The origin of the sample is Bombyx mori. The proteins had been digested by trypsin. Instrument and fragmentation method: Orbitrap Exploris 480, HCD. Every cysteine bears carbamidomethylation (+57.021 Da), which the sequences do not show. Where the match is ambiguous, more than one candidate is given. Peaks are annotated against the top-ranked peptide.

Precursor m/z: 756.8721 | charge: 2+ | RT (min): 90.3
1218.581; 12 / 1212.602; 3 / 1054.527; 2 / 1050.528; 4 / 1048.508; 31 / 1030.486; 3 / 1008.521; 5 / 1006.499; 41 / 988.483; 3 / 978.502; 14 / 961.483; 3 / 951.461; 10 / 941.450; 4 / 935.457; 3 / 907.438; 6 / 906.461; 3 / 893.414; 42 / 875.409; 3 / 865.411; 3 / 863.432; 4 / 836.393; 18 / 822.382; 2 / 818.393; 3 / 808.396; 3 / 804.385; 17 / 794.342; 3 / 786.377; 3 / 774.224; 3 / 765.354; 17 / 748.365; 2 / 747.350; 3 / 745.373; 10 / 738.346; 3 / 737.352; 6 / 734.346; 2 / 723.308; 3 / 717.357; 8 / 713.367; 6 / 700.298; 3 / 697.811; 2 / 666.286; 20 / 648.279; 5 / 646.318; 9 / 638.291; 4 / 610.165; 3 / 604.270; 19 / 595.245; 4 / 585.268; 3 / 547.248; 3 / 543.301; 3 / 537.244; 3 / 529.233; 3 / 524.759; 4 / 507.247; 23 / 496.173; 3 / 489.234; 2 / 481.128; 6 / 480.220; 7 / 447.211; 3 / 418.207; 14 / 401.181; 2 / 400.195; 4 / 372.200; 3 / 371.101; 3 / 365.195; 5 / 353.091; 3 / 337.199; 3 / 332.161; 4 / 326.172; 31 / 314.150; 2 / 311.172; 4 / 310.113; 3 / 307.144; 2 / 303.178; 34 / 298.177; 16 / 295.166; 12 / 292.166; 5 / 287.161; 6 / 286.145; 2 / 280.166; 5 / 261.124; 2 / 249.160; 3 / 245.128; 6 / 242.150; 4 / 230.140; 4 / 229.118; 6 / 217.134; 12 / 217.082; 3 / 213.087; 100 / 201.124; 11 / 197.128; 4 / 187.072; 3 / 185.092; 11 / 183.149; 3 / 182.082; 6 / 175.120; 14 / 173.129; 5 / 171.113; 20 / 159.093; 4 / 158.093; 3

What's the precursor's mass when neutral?
Neutral mass = 2 × (m/z − 1.00728) = 1511.730 Da.

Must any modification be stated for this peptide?
No, none to report.

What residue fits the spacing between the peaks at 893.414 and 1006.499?
The gap equals 113.085 and corresponds to leucine or isoleucine (L/I), which has a residue mass of 113.084.

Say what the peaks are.
y1 +Y = 182.082, y2 +I = 295.166, y4 +PD = 507.247, b2 +AV = 171.113, b4 +GH = 365.195, b5 +D = 480.220, b6 +G = 537.244, b7 +E = 666.286, b8 +V = 765.354, b9 +A = 836.393, b10 +G = 893.414, b10²⁺ = 447.211, b11 +L = 1006.499, b13 +PD = 1218.581, y4-H2O = 489.234, b7-H2O = 648.279, b8-H2O = 747.350, b10-H2O = 875.409, b11-H2O = 988.483, a4 = 337.199, a7 = 638.291, a9 = 808.396, a11 = 978.502, precursor-NH3²⁺ = 748.365, internal AGL = 242.150, internal LPD = 326.172

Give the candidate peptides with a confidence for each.
AVGHDGEVAGLPDIY, 0.99

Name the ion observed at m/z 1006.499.
Ion b11 is the peak at m/z 1006.499: the first 11 residues (AVGHDGEVAGL), charge 1+.

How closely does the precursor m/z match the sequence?
The mass error is +2.7 ppm, as the calculated m/z is 756.8701.